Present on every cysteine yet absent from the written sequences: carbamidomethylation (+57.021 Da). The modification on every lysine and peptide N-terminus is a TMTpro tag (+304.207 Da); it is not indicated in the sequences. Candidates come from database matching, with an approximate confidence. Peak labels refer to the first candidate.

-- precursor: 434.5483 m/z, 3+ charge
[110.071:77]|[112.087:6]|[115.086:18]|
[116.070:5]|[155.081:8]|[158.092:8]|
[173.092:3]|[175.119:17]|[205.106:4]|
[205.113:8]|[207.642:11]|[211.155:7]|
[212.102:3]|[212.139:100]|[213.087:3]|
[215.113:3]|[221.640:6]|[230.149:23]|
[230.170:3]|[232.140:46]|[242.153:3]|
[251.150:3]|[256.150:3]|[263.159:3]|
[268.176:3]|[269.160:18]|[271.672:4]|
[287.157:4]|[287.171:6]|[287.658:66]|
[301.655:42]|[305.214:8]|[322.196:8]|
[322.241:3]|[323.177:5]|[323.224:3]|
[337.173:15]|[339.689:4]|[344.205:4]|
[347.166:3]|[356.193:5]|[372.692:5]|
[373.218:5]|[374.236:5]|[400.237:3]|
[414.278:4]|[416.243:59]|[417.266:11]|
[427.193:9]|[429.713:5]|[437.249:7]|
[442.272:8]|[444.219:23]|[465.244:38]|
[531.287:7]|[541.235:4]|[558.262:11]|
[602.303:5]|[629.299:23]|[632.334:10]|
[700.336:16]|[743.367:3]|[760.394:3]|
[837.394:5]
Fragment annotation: y1 = 175.119, y2 = 232.140, y3 = 347.166, y4 = 444.219, y5 = 558.262, y6 = 629.299, y7 = 700.336, y8 = 837.394, b1 = 465.244, b2 = 602.303, b2^2 = 301.655, b3^2 = 337.173, b4^2 = 372.692, b5^2 = 429.713, y1-NH3 = 158.092, y2-NH3 = 215.113, y4-NH3 = 427.193, y5-NH3 = 541.235, a1 = 437.249, internal-NP = 212.102, internal-PN[Deamidated] = 213.087, immonium H = 110.071, immonium R-NH3 = 112.087, tag ion = 305.214
Top hit: CHAANPN[Deamidated]GR
Confidence: 0.99
Mods: deamidation on N7
Chemical formula: C46[13C]7H85N17[15N]2O17S
Calculated mass: 1300.6267 Da
Precursor mass error: -2.8 ppm
Cleavages seen: 8 of 8
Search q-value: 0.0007
Protein's organism: Homo sapiens
Observed mass: 1300.623 Da
Residues the ladder does not order: none

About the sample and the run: Sample from Homo sapiens. Protease for the digest: trypsin. Acquired on Orbitrap Exploris 480 with HCD.